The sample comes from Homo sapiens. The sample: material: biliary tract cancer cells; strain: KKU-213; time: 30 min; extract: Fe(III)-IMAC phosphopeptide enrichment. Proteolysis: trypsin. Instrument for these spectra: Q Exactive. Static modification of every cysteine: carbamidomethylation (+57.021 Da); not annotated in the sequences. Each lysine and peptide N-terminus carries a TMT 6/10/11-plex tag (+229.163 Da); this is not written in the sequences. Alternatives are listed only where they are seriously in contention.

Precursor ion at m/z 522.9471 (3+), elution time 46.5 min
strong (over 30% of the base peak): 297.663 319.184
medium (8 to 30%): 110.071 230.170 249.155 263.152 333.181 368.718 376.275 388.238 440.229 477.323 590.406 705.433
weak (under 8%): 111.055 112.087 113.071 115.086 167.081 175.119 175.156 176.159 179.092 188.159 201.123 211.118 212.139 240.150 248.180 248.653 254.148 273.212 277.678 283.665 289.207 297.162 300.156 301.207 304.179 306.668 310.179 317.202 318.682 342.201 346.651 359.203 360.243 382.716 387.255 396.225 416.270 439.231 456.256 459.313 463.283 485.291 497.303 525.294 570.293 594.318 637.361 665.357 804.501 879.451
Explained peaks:
imm. H: 110.071
tag ion: 230.170
b3-18^2+: 254.148
b3^2+: 263.152
a1: 273.212
b4-98^2+: 297.663
b1: 301.207
b5-98^2+: 333.181
b4^2+: 346.651
a2: 360.243
y1: 376.275
b6-98^2+: 382.716
b2: 388.238
b7-98^2+: 440.229
y2-18: 459.313
y2: 477.323
a3: 497.303
b3: 525.294
y3: 590.406
b4-98: 594.318
b5-98: 665.357
y4: 705.433
y5: 804.501
b7-98: 879.451
Putative peptide: ASHS(ph)AVDITK
Estimated confidence: 99%
Other candidates: none found
Modified residues: phosphorylation on S4
Elemental formula: C59[13C]8H114N15[15N]2O23P
Intensity explained: 54%
Cleavages seen: 9 of 9
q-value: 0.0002
Neutral mass: 1565.819 Da